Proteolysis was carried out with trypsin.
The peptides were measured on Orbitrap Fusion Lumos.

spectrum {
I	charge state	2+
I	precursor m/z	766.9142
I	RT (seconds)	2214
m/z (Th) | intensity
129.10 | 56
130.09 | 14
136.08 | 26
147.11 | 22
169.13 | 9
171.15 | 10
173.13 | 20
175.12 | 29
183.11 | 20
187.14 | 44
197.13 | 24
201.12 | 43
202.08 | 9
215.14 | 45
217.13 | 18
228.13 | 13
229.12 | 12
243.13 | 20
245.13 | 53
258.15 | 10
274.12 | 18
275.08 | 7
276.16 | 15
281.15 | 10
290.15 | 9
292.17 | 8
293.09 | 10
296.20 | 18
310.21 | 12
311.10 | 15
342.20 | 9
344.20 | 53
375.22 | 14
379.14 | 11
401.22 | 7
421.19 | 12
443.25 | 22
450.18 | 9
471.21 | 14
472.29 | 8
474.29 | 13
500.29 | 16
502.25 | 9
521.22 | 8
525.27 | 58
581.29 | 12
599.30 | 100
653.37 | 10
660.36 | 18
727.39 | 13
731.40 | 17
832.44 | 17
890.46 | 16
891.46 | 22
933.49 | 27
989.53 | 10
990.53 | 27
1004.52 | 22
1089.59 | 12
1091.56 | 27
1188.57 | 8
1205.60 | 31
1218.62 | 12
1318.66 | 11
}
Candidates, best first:
1. ITINSATTAGEVVEK	near certain
Mods: none
Matched intensity: 34%
Bonds covered: 12 of 14
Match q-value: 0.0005
What each peak is: 129.10 y1-H2O, 130.09 y1-NH3, 147.11 y1, 187.14 a2, 197.13 b2-H2O, 215.14 b2, 258.15 y2-H2O, 276.16 y2, 310.21 b3-H2O, 375.22 y3, 474.29 y4, 660.36 y6, 731.40 y7, 832.44 y8, 933.49 y9, 1004.52 y10, 1091.56 y11, 1188.57 y12-NH3, 1205.60 y12